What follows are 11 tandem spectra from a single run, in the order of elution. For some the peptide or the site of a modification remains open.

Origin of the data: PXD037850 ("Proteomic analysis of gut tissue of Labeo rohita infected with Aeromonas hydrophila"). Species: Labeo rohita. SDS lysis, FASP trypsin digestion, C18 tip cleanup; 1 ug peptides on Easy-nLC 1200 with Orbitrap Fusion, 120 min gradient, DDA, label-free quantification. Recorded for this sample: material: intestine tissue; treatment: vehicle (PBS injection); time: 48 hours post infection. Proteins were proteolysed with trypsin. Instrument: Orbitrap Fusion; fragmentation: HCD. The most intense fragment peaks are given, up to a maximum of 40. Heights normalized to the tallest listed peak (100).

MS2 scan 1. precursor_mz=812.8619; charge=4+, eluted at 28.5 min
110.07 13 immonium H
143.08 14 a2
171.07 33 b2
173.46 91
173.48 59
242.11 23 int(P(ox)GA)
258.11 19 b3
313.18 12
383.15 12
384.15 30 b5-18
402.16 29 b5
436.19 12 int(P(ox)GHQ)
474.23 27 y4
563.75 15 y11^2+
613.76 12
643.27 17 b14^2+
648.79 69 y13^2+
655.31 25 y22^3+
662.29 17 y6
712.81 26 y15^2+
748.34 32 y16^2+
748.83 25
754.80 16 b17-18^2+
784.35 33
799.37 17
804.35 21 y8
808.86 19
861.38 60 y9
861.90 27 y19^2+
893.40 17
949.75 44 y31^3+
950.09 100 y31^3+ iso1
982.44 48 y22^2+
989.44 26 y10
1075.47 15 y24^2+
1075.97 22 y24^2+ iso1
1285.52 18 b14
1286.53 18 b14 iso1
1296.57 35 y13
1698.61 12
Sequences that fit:
1. GP(ox)SGSP(ox)GP(ox)DGNKGEP(ox)GAVGAAGAP(ox)GHQGAAGMP(ox)GER, 0.40

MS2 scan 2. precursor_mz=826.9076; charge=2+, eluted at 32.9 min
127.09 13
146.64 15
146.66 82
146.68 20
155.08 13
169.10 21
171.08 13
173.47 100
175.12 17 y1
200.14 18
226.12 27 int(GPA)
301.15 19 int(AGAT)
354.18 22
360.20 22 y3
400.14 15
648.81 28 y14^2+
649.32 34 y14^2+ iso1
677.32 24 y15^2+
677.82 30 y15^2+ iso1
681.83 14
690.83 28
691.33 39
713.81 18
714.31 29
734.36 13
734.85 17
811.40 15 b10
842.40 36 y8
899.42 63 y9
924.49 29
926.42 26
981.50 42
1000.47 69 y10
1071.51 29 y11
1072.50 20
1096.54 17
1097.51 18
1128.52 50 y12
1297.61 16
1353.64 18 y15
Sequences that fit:
1. GEIGPAGATGPSGP(ox)QGQR, 0.35
2. GEIGPAGATGP(ox)SGPQGQR, 0.35
The site of the modification is ambiguous.

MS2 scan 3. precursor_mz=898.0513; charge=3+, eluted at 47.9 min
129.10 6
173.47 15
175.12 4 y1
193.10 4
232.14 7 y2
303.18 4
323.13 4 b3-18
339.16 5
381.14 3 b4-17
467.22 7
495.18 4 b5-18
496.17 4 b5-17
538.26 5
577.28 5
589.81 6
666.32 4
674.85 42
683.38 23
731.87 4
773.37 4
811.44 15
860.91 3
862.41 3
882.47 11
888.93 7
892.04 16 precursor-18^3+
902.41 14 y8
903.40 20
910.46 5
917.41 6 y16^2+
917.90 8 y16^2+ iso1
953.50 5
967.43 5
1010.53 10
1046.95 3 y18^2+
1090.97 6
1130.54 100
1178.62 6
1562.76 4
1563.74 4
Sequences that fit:
1. QPN(deam)GDSC(cam)VDLNEC(cam)TAKPGIC(cam)ENGR, 0.40
2. QPNGDSC(cam)VDLNEC(cam)TAKPGIC(cam)EN(deam)GR, 0.15
The site of the modification is ambiguous.

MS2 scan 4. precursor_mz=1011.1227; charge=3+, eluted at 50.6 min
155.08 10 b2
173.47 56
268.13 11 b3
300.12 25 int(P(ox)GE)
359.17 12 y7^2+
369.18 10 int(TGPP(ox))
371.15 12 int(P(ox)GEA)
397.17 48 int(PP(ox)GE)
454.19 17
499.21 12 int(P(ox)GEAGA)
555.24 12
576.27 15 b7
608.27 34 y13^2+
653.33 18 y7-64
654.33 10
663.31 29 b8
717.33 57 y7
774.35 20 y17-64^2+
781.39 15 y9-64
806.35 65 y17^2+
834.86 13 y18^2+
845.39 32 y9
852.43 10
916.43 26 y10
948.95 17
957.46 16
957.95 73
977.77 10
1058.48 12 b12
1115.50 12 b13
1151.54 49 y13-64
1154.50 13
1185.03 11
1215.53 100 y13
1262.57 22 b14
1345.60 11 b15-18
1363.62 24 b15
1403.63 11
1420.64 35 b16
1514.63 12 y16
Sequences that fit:
1. GPP(ox)GPPGSP(ox)GPQGFTGPP(ox)GEP(ox)GEAGAP(ox)GAM(ox)GPR, 0.20
2. GPPGPP(ox)GSP(ox)GPQGFTGPP(ox)GEP(ox)GEAGAP(ox)GAM(ox)GPR, 0.05
3. GPP(ox)GPPGSP(ox)GPQGFTGPP(ox)GEP(ox)GEAGAP(ox)GAMGP(ox)R, 0.05
The site of the modification is ambiguous.

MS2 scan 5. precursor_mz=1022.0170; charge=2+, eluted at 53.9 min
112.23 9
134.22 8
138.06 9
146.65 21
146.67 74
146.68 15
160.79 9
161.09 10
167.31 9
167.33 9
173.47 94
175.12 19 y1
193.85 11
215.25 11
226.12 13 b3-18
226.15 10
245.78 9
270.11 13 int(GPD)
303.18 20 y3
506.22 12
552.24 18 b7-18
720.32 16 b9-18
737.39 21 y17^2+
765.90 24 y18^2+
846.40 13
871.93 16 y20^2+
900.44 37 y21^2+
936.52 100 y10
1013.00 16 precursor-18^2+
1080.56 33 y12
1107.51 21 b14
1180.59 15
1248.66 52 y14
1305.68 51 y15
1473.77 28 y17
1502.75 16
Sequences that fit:
1. GSVGPDGPAGPAGSP(ox)GPPGVIGAR, 0.20
2. GSVGPDGPAGPAGSPGPP(ox)GVIGAR, 0.20
The site of the modification is ambiguous.

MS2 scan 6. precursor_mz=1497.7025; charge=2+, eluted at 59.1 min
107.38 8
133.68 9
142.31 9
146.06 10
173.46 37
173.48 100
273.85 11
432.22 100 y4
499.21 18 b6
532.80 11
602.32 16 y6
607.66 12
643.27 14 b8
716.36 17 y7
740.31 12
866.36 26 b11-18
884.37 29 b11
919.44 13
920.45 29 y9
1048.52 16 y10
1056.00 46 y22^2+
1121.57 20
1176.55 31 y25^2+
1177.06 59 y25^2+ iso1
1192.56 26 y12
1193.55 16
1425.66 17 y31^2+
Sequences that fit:
1. GSPGEAGSP(ox)GAP(ox)GPAGPQGQLGSQGFNGLP(ox)GSR, 0.35

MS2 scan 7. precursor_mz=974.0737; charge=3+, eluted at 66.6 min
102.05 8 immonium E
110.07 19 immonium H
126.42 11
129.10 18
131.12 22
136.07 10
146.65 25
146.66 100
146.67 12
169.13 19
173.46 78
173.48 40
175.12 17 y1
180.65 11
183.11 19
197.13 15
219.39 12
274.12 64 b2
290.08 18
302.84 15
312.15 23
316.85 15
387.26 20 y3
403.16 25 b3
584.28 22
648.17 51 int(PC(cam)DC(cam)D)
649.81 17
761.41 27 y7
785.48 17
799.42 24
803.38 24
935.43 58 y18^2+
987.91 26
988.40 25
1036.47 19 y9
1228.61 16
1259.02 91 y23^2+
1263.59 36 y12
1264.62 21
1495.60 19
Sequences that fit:
1. IC(cam)EPC(cam)DC(cam)DPHGSLN(deam)GGLC(cam)DSATDVLR via the M+1 peak, 0.90
Explained intensity: 39%

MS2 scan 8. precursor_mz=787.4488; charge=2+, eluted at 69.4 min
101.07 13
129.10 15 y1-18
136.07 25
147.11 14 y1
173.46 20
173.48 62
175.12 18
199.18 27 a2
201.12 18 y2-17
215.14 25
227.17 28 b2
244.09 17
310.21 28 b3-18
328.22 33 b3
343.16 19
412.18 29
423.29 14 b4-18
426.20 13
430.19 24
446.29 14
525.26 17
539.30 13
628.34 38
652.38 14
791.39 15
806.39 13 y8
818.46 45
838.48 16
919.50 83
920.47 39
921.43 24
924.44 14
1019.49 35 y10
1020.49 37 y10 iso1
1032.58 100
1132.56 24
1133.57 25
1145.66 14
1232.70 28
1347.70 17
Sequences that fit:
1. ILTLLVNSSGEEVAK via the M+1 peak, 0.90
Explained intensity: 25%
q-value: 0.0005

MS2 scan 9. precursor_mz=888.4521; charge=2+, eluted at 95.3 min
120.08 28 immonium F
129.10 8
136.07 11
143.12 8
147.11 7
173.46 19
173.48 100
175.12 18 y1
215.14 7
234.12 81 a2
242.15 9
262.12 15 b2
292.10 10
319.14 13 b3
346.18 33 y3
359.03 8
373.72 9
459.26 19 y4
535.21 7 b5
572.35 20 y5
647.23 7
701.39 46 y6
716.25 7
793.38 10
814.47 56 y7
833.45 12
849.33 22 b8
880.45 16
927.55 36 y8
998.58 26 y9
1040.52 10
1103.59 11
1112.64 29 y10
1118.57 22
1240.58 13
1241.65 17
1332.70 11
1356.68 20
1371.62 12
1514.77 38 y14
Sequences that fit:
1. (cam)-GFGTDENAIIELLGNR, 0.65

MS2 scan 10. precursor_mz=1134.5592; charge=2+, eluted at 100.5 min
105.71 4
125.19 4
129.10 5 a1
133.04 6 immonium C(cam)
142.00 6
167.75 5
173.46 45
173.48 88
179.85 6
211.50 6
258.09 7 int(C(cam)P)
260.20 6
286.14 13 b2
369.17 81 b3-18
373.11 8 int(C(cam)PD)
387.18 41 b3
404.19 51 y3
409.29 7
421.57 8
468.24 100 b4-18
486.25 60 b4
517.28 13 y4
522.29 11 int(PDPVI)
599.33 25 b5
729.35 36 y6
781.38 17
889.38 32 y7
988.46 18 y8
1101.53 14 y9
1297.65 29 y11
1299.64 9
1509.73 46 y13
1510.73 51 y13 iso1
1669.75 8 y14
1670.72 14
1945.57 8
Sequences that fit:
1. (carb)-IETVLC(cam)PDPVIVC(cam)PDLPC(cam)K, 0.90
Explained intensity: 74%
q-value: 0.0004
Protein: Phosphorylase b kinase regulatory subunit (ROHU_015029, A0A498NR97)

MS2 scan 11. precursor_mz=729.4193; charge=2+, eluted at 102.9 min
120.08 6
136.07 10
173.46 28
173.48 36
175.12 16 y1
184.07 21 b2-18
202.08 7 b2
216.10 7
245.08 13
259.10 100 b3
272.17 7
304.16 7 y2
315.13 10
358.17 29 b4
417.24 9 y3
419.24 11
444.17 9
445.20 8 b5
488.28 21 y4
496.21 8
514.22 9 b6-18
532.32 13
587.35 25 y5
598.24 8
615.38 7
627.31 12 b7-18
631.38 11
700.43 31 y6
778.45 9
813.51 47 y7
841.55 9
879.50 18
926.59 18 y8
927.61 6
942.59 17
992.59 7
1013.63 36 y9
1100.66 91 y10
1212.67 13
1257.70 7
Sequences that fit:
1. (carb)-SAGVSSLILVALER, 0.90
Explained intensity: 64%
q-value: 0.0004